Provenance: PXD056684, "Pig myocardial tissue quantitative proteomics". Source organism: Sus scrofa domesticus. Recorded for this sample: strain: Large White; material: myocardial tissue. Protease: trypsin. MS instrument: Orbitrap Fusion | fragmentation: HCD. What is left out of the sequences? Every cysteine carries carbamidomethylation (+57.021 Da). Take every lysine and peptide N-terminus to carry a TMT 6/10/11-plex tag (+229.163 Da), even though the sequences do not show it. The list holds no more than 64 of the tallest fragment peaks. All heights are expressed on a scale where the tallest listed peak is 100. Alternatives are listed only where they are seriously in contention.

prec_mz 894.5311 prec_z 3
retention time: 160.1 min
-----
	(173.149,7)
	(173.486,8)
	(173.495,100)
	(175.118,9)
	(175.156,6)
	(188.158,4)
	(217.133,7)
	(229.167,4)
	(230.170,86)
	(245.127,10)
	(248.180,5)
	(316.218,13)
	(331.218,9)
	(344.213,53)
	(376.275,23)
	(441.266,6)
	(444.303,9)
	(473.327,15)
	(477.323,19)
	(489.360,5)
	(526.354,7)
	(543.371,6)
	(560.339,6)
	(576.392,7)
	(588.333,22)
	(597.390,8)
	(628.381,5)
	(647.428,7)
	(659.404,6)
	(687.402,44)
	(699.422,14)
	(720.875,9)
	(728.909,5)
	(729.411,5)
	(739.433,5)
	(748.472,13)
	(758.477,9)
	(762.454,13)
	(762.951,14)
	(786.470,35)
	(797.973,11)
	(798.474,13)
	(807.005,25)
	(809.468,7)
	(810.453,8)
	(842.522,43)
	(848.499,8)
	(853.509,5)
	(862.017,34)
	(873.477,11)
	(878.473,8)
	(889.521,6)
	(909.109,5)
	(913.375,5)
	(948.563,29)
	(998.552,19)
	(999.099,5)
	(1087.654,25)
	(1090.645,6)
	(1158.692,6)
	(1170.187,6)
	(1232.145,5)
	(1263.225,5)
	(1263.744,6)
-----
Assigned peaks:
internal PF-CO 217.133
cleaved tag 230.170
internal PF 245.127
a1 316.218
b1 344.213
y1 376.275
b2 441.266
y2 477.323
internal APK 526.354
a3 560.339
y3 576.392
b3 588.333
internal APKA 597.390
y4 647.428
a4 659.404
b4 687.402
y5 748.472
y10^2+ 758.477
b10^2+ 762.454
b10^2+ iso1 762.951
b5 786.470
b11^2+ 797.973
b11^2+ iso1 798.474
y11^2+ 807.005
internal PDAPKA 809.468
y12^2+ 842.522
y14^2+ 948.563
b7 998.552
y8 1087.654
y9 1158.692
Peptide candidates:
- NPFVVPDAPKAPEITAVTK, probability 99%
Modifications: only the fixed ones
Formula: C116[13C]12H208N25[15N]3O33
Share of listed intensity explained: 62%
Bonds covered: 15 of 18
Observed mass: 2680.571 Da